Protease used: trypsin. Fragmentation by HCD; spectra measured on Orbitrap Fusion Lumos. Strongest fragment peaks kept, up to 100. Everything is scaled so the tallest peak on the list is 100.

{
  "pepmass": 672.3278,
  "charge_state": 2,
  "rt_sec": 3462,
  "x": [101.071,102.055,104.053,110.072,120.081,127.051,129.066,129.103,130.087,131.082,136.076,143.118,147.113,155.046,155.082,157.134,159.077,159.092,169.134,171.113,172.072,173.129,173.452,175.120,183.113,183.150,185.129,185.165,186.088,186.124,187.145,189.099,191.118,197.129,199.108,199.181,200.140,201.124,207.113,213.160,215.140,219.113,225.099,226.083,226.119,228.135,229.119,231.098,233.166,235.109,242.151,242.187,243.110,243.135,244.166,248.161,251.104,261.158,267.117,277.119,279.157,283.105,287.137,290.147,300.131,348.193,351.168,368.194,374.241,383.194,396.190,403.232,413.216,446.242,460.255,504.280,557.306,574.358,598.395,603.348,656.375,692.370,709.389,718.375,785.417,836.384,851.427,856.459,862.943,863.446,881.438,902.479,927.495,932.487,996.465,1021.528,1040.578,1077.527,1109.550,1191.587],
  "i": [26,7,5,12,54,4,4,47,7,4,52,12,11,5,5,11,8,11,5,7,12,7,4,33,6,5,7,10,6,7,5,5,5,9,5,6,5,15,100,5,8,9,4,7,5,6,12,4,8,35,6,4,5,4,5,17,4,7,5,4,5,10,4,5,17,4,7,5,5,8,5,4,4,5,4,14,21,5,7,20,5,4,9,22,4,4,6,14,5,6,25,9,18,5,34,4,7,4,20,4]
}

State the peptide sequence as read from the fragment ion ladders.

The precursor ion at m/z 672.3278 carries charge 2+, so its neutral mass is 1342.641 Da.

y series, C-terminal end first, starting from the mass of water plus a proton (19.018):
y1 175.120: +156.102 = R
y2 290.147: +115.027 = D
y3 403.232: +113.085 = L/I
y4 504.280: +101.048 = T
y5 603.348: +99.068 = V
y6 718.375: +115.027 = D
y7 881.438: +163.063 = Y
y8 996.465: +115.027 = D
y9 1109.550: +113.085 = L/I
How far from the last y ion to MH+? 234.10 = a gap consistent with A + Y, or F + S, or H + P

For the b series, read from the N-terminus and start from a proton (1.007):
b2 235.109: +234.102 = a gap consistent with A + Y, or F + S, or H + P
b3 348.193: +113.084 = L/I

Partial sequence: [234.102]LDYDVTLDR. L is written for L/I.

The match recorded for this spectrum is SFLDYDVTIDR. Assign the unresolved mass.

234.102 = SF (calculated 234.100)
Whole peptide: calculated 1342.640 Da, measured 1342.641.

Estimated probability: 99%
Identified fragments: 207.113 -> a2, 120.081 -> F immonium, 136.076 -> Y immonium, 235.109 -> b2, 996.465 -> y8, 175.120 -> y1, 881.438 -> y7, 718.375 -> y6, 603.348 -> y5, 1109.550 -> y9, 504.280 -> y4, 290.147 -> y2, 348.193 -> b3, 403.232 -> y3